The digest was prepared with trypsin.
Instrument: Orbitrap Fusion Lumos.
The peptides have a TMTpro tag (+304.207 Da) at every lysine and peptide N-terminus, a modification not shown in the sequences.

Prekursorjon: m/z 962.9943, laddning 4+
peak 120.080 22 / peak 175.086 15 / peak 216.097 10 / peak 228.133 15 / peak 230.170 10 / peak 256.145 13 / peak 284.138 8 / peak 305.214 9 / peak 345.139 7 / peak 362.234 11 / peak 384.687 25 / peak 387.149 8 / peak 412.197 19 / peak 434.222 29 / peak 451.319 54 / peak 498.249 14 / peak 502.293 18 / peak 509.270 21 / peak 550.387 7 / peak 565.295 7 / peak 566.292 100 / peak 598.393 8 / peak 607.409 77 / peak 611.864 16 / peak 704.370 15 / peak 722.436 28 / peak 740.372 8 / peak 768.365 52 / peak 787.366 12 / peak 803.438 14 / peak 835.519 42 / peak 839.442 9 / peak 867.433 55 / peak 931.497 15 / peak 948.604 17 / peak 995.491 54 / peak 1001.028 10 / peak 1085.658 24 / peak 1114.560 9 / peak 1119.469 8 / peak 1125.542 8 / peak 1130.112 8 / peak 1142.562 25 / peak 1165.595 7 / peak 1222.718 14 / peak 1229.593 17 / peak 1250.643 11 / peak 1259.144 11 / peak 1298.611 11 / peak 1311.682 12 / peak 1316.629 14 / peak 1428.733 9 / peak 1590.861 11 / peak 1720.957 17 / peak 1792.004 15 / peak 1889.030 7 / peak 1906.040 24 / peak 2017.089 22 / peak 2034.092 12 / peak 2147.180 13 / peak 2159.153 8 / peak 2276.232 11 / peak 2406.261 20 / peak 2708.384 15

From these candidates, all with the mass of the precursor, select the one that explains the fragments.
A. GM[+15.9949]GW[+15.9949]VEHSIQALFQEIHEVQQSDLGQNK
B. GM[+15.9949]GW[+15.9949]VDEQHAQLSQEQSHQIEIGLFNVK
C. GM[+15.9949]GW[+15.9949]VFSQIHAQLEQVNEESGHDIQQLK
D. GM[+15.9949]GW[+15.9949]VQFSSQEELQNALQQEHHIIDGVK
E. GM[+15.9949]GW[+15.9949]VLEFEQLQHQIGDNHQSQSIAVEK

Chosen: D (GM[+15.9949]GW[+15.9949]VQFSSQEELQNALQQEHHIIDGVK). b and y ions that find a matching peak: 7 for A, 7 for B, 8 for C, 24 for D and 6 for E.

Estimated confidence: fairly confident, 90%
Peaks accounted for: y1 +K at 451.319; y2 +V at 550.387; y3 +G at 607.409; y4 +D at 722.436; y5 +I at 835.519; y6 +I at 948.604; y7 +H at 1085.658; y8 +H at 1222.718; y8++ at 611.864; y12 at 1720.957; y13 +A at 1792.004; y14 +N at 1906.040; y15 +Q at 2034.092; y16 +L at 2147.180; y17 +E at 2276.232; b1 +G at 362.234; b2 +M[+15.9949] at 509.270; b3 +G at 566.292; b4 +W[+15.9949] at 768.365; b5 +V at 867.433; b6 +Q at 995.491; b7 +F at 1142.562; b8 +S at 1229.593; b9 +S at 1316.629; y11-NH3 at 1590.861; y14-NH3 at 1889.030; y15-NH3 at 2017.089; y17-NH3++ at 1130.112; b3-CH4SO at 502.293; b4-CH4SO at 704.370; b5-CH4SO at 803.438; b6-CH4SO at 931.497; b7-NH3 at 1125.542; b8-CH4SO at 1165.595; b9-H2O at 1298.611; a4 at 740.372; a5 at 839.442; a7 at 1114.560; internal SQ at 216.097; internal VQ at 228.133; internal SQE at 345.139; internal QEE at 387.149; Imm-F at 120.080; intact tag at 305.214